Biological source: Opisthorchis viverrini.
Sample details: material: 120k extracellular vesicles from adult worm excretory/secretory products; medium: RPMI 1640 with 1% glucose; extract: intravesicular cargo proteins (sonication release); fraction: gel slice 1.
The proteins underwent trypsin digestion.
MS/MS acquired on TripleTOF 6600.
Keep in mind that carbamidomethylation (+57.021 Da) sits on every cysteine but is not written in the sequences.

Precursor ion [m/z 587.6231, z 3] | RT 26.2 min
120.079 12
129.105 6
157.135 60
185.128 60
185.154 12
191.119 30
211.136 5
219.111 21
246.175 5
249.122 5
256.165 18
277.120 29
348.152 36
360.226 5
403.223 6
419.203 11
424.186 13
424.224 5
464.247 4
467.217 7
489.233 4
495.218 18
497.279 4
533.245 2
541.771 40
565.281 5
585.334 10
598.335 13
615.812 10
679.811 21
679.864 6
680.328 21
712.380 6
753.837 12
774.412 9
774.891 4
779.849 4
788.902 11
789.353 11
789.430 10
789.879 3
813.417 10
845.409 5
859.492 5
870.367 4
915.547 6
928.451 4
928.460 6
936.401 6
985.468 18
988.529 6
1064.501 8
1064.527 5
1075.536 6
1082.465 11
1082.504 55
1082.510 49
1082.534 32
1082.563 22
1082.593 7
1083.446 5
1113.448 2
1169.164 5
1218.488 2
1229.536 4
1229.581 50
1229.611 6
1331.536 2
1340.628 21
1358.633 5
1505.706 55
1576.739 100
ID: ALAFEFPGDTNTHNVK
Estimated confidence: confident
Modified residues: none
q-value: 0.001
Organism: Opisthorchis viverrini
Measured neutral mass: 1759.847 Da
Residues whose order the peaks leave open: V15-K16
Fragment annotation:
m/z 120.079: imm. F
m/z 129.105: y1-H2O
m/z 157.135: a2
m/z 185.128: b2
m/z 191.119: internal AF-CO
m/z 219.111: internal AF
m/z 246.175: y2
m/z 249.122: internal FE-CO
m/z 256.165: b3
m/z 277.120: internal FE
m/z 348.152: internal AFE
m/z 360.226: y3
m/z 403.223: b4
m/z 424.186: internal FEF
m/z 495.218: internal AFEF
m/z 497.279: y4
m/z 533.245: y10-NH3 2+
m/z 541.771: y10 2+
m/z 598.335: y5
m/z 679.811: y12 2+
m/z 712.380: y6
m/z 779.849: y14-H2O 2+
m/z 788.902: y14 2+
m/z 813.417: y7
m/z 845.409: y15 2+
m/z 928.451: y8
m/z 985.468: y9
m/z 1064.501: y10-H2O
m/z 1082.534: y10
m/z 1229.581: y11
m/z 1340.628: y12-H2O
m/z 1358.633: y12
m/z 1505.706: y13
m/z 1576.739: y14